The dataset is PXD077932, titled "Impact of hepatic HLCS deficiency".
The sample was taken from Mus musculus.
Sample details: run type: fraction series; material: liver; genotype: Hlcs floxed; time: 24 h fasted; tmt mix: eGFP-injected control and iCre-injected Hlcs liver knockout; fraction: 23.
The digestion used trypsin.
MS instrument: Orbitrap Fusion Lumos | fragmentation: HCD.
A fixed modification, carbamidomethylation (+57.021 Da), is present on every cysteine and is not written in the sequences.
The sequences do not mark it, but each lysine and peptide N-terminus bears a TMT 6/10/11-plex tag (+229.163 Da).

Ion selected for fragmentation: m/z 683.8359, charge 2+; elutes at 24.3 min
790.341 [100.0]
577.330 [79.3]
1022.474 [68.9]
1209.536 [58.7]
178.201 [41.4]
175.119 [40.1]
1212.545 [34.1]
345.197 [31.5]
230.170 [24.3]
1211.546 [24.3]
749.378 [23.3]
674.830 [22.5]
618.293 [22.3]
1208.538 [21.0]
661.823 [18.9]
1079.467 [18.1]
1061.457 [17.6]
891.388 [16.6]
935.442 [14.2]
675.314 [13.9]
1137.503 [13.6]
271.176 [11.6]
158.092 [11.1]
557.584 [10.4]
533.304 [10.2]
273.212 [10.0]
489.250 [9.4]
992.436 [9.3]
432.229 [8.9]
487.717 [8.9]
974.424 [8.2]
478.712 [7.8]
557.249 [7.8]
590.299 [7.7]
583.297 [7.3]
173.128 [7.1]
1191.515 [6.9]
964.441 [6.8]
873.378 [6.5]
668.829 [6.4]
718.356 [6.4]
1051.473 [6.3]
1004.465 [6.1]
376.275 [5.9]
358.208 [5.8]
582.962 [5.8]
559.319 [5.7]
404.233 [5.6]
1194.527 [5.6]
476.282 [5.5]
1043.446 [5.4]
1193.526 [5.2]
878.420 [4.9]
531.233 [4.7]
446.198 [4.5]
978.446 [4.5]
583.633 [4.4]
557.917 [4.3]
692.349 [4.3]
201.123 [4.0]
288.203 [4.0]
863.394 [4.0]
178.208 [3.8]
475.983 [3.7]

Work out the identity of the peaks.
y1 at 175.119, y2 at 288.203, y4 at 476.282, y5 at 577.330, y7 at 749.378, y8 at 878.420, y9 at 935.442, y10 at 1022.474, b1 at 345.197, b2 at 432.229, b3 at 489.250, b4 at 618.293, b5 at 675.314, b6 at 790.341, b7 at 891.388, b8 at 992.436, b9 at 1079.467, y1-NH3 at 158.092, y2-NH3 at 271.176, y3-NH3 at 358.208, y5-H2O at 559.319, y10-H2O at 1004.465, b7-H2O at 873.378, b8-H2O at 974.424, b9-H2O at 1061.457, a2 at 404.233, a4 at 590.299, a7 at 863.394, a8 at 964.441, a9 at 1051.473, precursor-H2O 2+ at 674.830, int. SL-CO at 173.128, int. SL at 201.123, cleaved tag at 230.170

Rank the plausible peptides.
DSGEGDTTSLR
Assignment confidence: 99%
Other contenders: none close